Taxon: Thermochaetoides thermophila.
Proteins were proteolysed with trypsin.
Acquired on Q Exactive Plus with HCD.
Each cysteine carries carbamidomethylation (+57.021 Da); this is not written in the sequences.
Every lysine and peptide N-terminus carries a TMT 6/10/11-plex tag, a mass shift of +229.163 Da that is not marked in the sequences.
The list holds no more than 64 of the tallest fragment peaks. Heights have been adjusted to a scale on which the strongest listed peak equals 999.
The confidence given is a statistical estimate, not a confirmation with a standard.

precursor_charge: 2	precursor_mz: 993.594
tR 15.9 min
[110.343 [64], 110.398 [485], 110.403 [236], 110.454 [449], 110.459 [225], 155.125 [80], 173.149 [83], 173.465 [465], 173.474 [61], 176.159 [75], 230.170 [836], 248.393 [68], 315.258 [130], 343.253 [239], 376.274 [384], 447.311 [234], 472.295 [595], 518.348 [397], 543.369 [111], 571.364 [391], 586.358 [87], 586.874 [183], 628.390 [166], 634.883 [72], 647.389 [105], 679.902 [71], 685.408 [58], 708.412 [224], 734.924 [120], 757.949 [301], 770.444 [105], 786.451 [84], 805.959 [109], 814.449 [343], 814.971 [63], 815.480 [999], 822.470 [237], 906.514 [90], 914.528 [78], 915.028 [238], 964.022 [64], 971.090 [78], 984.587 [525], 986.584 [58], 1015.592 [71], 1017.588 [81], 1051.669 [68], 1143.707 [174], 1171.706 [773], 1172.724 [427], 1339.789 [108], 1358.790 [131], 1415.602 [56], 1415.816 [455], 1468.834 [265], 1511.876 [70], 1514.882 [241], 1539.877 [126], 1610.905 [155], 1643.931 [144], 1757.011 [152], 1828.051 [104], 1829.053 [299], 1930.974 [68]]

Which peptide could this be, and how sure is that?
LEVGGEKPAEAAK (0.99)

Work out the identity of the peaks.
tag ion (230.17); a1 (315.26); b1 (343.25); y1 (376.27); y2 (447.31); b2 (472.30); y3 (518.35); a3 (543.37); b3 (571.36); b7++ (586.36); y7++ (586.87); b4 (628.39); b8++ (634.88); y4 (647.39); y9++ (679.90); b5 (685.41); y10++ (708.41); b10++ (734.92); y11++ (757.95); b11++ (770.44); a6 (786.45); b12++ (805.96); b6 (814.45); y6 (815.48); y12++ (822.47); parent-H2O++ (984.59); a7 (1143.71); b7 (1171.71); y7 (1172.72); b9 (1339.79); y9 (1358.79); y10 (1415.82); b10 (1468.83); a11 (1511.88); y11 (1514.88); b11 (1539.88); b12 (1610.91); y12 (1643.93)

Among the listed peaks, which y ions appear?
y1, y2, y3, y4, y6, y7, y9, y10, y11 and y12.

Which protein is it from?
dihydrolipoyllysine-residue succinyltransferase (CTHT_0048180, G0SAX9, Chaetomium thermophilum), residues 114 to 126.

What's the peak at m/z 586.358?
The identity of the m/z 586.358 peak is b7++: the first 7 residues (LEVGGEK), charge 2+.

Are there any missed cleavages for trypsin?
None.